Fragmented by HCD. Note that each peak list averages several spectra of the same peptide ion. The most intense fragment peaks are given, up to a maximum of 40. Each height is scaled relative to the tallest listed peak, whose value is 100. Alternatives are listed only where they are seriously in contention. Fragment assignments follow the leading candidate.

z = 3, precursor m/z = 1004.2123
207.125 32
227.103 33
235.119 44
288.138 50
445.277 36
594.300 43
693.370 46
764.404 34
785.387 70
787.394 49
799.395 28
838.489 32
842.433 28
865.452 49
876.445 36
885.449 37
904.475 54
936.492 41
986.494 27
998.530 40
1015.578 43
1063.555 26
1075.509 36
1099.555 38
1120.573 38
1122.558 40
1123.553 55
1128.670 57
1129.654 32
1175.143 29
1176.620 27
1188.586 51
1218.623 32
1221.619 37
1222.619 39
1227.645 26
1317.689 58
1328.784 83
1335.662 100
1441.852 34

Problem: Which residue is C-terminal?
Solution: Lysine, written K.

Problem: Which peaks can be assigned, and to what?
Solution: 445.277 = y4; 1015.578 = y9; 1128.670 = y10 +I; 1328.784 = y12 +SI; 1441.852 = y13 +L; 838.489 = y15++ +PH; 1175.143 = y20++; 288.138 = b3 +VGM; 799.395 = b7; 1075.509 = b9 +FE; 1188.586 = b10 +L; 1335.662 = b11 +F; 785.387 = b13++ +PH; 885.449 = b15++ +LS; 998.530 = b17++ +II; 1176.620 = b20++ +ENL; 876.445 = b15-H2O++; 1218.623 = b21-NH3++; 207.125 = int. PH-CO; 235.119 = int. PH

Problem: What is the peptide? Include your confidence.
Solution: {"VGMVFQHFELFPHLSIIENLTLAQVK": "99%"}